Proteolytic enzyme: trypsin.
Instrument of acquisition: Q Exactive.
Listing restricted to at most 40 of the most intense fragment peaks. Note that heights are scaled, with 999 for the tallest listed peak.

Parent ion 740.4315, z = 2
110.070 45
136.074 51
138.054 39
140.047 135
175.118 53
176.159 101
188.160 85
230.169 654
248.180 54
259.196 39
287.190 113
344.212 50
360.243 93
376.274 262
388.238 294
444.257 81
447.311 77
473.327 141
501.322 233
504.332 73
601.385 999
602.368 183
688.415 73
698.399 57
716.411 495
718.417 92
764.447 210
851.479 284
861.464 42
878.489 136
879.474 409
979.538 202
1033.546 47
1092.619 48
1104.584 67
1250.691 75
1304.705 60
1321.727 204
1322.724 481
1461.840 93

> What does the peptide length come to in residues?
Residue count: 10.

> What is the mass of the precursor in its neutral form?
That works out to 1478.848 Da: (m/z − 1.00728) × 2.

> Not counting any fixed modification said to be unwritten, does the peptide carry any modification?
Yes, the following: a TMT 6/10/11-plex tag on the N-terminus and a TMT 6/10/11-plex tag on K10.

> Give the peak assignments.
376.274 = y1, 447.311 = y2, 504.332 = y3, 601.385 = y4, 764.447 = y5, 878.489 = y6, 979.538 = y7, 1092.619 = y8, 287.190 = b1, 388.238 = b2, 501.322 = b3, 602.368 = b4, 716.411 = b5, 879.474 = b6, 1033.546 = b8, 1104.584 = b9, 698.399 = b5-H2O, 861.464 = b6-H2O, 259.196 = a1, 360.243 = a2, 473.327 = a3, 688.415 = a5, 851.479 = a6, 136.074 = Imm-Y, 230.169 = cleaved tag

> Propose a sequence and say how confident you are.
* [TMT6plex]-GTITNYPGAK[TMT6plex], almost certain, 99%